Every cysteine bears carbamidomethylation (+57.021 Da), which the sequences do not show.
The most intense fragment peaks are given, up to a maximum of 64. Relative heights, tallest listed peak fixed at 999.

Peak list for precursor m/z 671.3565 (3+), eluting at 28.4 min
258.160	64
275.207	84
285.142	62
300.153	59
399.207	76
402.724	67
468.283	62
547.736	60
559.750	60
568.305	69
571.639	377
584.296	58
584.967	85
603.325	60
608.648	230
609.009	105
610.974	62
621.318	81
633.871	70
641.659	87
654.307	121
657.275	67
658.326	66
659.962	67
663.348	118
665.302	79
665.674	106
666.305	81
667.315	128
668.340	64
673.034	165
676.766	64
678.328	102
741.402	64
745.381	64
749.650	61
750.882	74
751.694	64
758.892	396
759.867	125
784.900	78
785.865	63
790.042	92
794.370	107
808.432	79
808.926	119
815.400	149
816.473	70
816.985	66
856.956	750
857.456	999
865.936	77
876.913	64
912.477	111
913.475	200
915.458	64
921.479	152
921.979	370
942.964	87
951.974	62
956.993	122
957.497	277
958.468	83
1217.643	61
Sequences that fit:
#1 VAEPVGDKWQVNEWVKK (confidence 90%)
Formula: C93H142N24O26
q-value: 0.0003
Residues whose order the peaks leave open: G6-V15
Explained peaks:
275.21,y2
758.89,y12++
808.43,y13++
856.96,y14++
571.64,y14+++
921.48,y15++
956.99,y16++
300.15,b3
912.48,y15-H2O++
665.67,precursor-NH3+++
857.46,y14++ iso1
957.50,y16++ iso1

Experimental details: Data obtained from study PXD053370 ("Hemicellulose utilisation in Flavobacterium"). The sample material stems from Flavobacterium sp. F52. Recorded for this sample: strain: DSM2064 (UW101); material: whole cells; medium: minimal A medium with xyloglucan. Digestion of the proteins employed trypsin. The instrument was Orbitrap Fusion.